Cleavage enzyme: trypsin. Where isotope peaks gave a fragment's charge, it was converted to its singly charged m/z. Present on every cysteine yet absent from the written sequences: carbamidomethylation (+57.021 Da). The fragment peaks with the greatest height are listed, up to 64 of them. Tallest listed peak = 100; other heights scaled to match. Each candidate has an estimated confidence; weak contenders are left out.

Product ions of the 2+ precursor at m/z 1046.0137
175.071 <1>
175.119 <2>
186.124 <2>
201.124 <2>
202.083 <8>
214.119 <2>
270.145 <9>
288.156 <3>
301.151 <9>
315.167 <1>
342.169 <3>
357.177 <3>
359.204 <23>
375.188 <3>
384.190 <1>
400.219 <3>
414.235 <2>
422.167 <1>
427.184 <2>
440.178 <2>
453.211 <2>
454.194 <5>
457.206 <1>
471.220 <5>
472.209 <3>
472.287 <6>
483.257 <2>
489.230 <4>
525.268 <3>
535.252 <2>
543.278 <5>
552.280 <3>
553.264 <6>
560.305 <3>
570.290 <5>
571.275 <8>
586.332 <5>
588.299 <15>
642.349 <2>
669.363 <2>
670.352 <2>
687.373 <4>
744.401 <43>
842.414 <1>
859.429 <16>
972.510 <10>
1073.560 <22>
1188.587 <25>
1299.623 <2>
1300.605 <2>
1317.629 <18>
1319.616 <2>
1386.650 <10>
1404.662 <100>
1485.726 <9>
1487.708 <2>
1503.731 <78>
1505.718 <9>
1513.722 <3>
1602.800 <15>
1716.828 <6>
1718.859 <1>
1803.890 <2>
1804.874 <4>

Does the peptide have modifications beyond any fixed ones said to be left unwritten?
No, none.

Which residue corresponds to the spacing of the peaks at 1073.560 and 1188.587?
Gap of 115.027 observed, consistent with residue mass 115.027 for aspartate (D).

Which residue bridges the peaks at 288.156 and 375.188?
Gap: 87.032 | Match: serine (S) | Residue mass: 87.032

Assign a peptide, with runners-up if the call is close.
SSISNVVSEDTLDGTNLPSR - firm

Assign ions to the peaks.
mz,ion
1404.662,b14
1503.731,y14
744.401,y7
1188.587,y11
359.204,y3
1073.560,y10
1317.629,y12
859.429,y8
588.299,b6
1602.800,y15
1386.650,b14-H2O
972.510,y9
301.151,internal-SNV
270.145,b3-H2O
1485.726,y14-H2O
571.275,b6-NH3
202.083,internal-SN
1716.828,y16
472.287,y4
586.332,y5
471.220,b5-H2O
570.290,b6-H2O
687.373,b7
489.230,b5
472.209,b5-NH3
560.305,a6
357.177,b4-H2O
288.156,b3
375.188,b4
400.219,internal-SNVV
175.119,y1
214.119,internal-NV
1300.605,y12-NH3
669.363,b7-H2O
201.124,internal-SI
1299.623,y12-H2O
414.235,internal-ISNV
186.124,internal-NV-CO
175.071,b2
315.167,internal-ISN

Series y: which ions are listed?
y1, y3, y4, y5, y7, y8, y9, y10, y11, y12, y14, y15 and y16.

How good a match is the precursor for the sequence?
The computed m/z is 1046.0137; the error is therefore 0.0 ppm.

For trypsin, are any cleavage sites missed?
No missed cleavages.